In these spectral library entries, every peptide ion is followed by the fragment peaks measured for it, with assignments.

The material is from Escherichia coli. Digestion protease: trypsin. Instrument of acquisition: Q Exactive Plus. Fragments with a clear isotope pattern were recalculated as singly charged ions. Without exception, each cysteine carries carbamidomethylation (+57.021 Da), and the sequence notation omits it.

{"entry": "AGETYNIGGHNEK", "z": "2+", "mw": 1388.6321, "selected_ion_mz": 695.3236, "peaks": [[258.11,1,"b3+"],[390.20,2,"y3+"],[390.25,3],[641.30,9,"y6+"],[677.99,1],[685.86,2],[686.35,5],[686.83,2],[754.39,2,"y7+"],[868.43,6,"y8+"],[1000.47,1],[1031.49,3,"y9+"],[1087.56,1],[1132.54,1,"y10+"],[1388.72,100]]}
P(correct): 99%

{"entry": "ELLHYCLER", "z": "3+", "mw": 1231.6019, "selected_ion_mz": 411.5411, "peaks": [[110.07,38,"imm. H"],[116.02,7],[118.07,4],[120.08,34],[124.38,4],[129.10,24],[136.08,32,"imm. Y"],[143.12,24],[157.13,13],[158.59,13],[166.06,9],[175.12,28,"y1+"],[181.10,5],[183.11,4],[186.12,7],[197.13,61],[201.12,20],[202.07,4],[215.14,7,"a2+"],[223.16,6,"int. LH-CO"],[234.12,7],[251.15,31,"int. LH"],[269.95,5],[270.19,4],[273.13,4],[286.15,5,"y2-H2O+"],[304.16,22,"y2+"],[327.08,23],[367.18,5],[369.13,44],[369.89,5],[414.22,5,"int. LHY"],[417.25,35,"y3+"],[475.26,6,"b4-H2O+"],[495.75,6,"y7++"],[496.25,9],[551.26,8],[554.34,10],[577.28,13,"y4+"],[634.41,5],[651.39,6],[740.34,66,"y5+"],[877.40,100,"y6+"]]}
P(correct): 99%

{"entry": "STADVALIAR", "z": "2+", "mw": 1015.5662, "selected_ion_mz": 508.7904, "peaks": [[116.07,28],[120.08,31],[129.10,30],[130.09,10],[143.08,6],[152.06,11],[158.32,11],[158.34,7],[159.42,6],[161.09,33,"a2+"],[171.08,37,"b2-H2O+"],[175.12,31,"y1+"],[178.05,41],[189.09,28,"b2+"],[207.02,6],[210.02,13],[242.11,8,"b3-H2O+"],[261.03,17],[263.02,11],[278.05,65],[280.05,65],[352.71,6],[375.15,19,"b4+"],[408.06,6],[411.00,7],[421.58,9],[443.26,8],[446.23,6],[472.32,20,"y4+"],[482.38,7],[532.31,7],[543.36,90,"y5+"],[560.28,49],[565.07,7],[633.28,8],[673.36,10],[757.45,40,"y7+"],[788.39,7],[828.49,100,"y8+"]]}
P(correct): 99%

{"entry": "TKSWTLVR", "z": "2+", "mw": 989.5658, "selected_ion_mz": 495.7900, "peaks": [[129.10,60],[129.11,2],[175.12,5,"y1+"],[185.13,2],[198.12,4],[212.14,5,"b2-H2O+"],[213.12,1,"b2-NH3+"],[217.13,2],[230.15,18,"b2+"],[245.13,2],[274.18,1,"y2+"],[299.17,2,"b3-H2O+"],[316.16,2],[317.18,3,"b3+"],[387.27,3,"y3+"],[488.32,8,"y4+"],[622.36,2],[674.40,17,"y5+"],[743.42,7,"y6-H2O+"],[761.43,100,"y6+"],[889.53,12,"y7+"],[928.54,2],[972.56,9],[990.57,28,"prec+"],[999.58,1]]}
P(correct): 99%